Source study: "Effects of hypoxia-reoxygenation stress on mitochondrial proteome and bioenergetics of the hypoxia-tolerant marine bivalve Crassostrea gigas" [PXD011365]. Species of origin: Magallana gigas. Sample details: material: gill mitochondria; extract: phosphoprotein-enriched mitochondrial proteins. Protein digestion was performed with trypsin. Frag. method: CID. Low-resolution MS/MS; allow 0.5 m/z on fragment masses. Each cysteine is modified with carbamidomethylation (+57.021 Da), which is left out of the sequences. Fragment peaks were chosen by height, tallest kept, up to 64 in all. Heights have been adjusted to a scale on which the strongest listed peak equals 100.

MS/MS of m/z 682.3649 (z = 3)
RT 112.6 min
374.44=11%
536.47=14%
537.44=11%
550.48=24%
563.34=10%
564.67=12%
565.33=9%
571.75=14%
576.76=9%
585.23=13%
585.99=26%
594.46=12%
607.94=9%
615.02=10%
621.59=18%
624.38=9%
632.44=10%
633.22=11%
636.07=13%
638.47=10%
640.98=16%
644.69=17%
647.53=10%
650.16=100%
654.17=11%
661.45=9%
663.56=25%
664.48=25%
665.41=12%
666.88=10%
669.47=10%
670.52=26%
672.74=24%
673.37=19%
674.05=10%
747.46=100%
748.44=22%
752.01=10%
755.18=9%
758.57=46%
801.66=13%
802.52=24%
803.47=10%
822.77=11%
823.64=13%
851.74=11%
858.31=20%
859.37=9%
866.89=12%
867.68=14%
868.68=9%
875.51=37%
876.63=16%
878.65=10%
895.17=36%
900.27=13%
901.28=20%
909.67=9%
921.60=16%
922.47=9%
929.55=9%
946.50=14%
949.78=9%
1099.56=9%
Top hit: LGPDKISFAGLAQPISDGMK
Posterior probability: 0.90
Alternative assignments: -
Formula: C91H149N23O28S; Monoisotopic mass: 2044.0663 Da; Mass error: +3.2 ppm; Bonds covered: 6 of 19; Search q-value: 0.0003
Peak annotations: 747.46 -> y_7, 650.16 -> b_13^2 or y_6, 875.51 -> y_8, 748.44 -> y_7 M+1, 876.63 -> y_8 M+1, 946.50 -> y_9, 594.46 -> y_12^2, 755.18 -> b_15^2, 1099.56 -> b_11, 624.38 -> b_6